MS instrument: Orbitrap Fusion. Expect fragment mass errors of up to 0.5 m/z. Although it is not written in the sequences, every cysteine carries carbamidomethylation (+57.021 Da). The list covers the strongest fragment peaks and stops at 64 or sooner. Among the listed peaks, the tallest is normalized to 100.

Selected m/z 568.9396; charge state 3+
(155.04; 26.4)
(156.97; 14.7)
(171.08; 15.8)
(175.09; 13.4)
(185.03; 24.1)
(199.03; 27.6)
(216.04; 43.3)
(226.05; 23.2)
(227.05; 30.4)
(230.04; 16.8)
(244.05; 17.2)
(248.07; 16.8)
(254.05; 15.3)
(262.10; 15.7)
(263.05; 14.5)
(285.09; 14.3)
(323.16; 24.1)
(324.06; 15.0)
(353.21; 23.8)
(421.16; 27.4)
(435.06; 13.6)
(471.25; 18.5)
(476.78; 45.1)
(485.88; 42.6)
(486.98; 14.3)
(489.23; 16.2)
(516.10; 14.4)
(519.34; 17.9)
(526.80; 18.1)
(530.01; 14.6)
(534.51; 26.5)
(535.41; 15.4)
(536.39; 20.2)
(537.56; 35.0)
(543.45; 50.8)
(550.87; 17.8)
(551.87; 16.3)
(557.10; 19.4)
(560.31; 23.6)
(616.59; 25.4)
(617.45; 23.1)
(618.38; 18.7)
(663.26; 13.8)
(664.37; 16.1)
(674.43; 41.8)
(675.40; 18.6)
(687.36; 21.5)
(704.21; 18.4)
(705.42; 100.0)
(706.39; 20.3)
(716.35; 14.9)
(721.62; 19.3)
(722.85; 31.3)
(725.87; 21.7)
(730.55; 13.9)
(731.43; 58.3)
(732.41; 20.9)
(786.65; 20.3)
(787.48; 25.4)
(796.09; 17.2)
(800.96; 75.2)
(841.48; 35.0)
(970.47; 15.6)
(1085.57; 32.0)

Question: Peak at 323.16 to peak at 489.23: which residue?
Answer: Here the gap is 166.07, a match for arginine (R) with a heavy SILAC label with its residue mass of 166.11.

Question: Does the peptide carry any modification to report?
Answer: Yes. The peptide carries the following: a heavy SILAC label on K8, a heavy SILAC label on R11 and a heavy SILAC label on K14.

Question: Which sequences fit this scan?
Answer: NENDFDEK[+8.0142]SER[+10.0083]PAK[+8.0142] - 99%

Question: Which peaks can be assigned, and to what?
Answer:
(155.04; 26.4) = y1
(156.97; 14.7) = none
(171.08; 15.8) = none
(175.09; 13.4) = none
(185.03; 24.1) = none
(199.03; 27.6) = none
(216.04; 43.3) = a2
(226.05; 23.2) = y2 or b2-H2O
(227.05; 30.4) = b2-NH3
(230.04; 16.8) = none
(244.05; 17.2) = b2
(248.07; 16.8) = none
(254.05; 15.3) = none
(262.10; 15.7) = none
(263.05; 14.5) = none
(285.09; 14.3) = none
(323.16; 24.1) = y3
(324.06; 15.0) = none
(353.21; 23.8) = y6++
(421.16; 27.4) = y7++
(435.06; 13.6) = none
(471.25; 18.5) = y4-H2O
(476.78; 45.1) = y8-H2O++
(485.88; 42.6) = y8++
(486.98; 14.3) = none
(489.23; 16.2) = y4
(516.10; 14.4) = none
(519.34; 17.9) = none
(526.80; 18.1) = none
(530.01; 14.6) = none
(534.51; 26.5) = none
(535.41; 15.4) = none
(536.39; 20.2) = none
(537.56; 35.0) = none
(543.45; 50.8) = y9++
(550.87; 17.8) = none
(551.87; 16.3) = none
(557.10; 19.4) = none
(560.31; 23.6) = none
(616.59; 25.4) = none
(617.45; 23.1) = none
(618.38; 18.7) = none
(663.26; 13.8) = none
(664.37; 16.1) = none
(674.43; 41.8) = y11++
(675.40; 18.6) = none
(687.36; 21.5) = y6-H2O
(704.21; 18.4) = none
(705.42; 100.0) = y6
(706.39; 20.3) = y6 13C
(716.35; 14.9) = none
(721.62; 19.3) = none
(722.85; 31.3) = none
(725.87; 21.7) = none
(730.55; 13.9) = none
(731.43; 58.3) = y12++
(732.41; 20.9) = none
(786.65; 20.3) = none
(787.48; 25.4) = none
(796.09; 17.2) = y13++
(800.96; 75.2) = none
(841.48; 35.0) = y7
(970.47; 15.6) = y8
(1085.57; 32.0) = y9

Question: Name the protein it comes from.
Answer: Mesoderm induction early response protein 1 (MIER1, Q8N108), residues 464 to 477.

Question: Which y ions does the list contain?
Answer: y1, y3, y4, y6, y7, y8, y9, y11, y12 and y13.

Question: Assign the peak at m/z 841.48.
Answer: The signal at m/z 841.48 corresponds to y7, namely the last 7 residues (KSERPAK), charge 1+.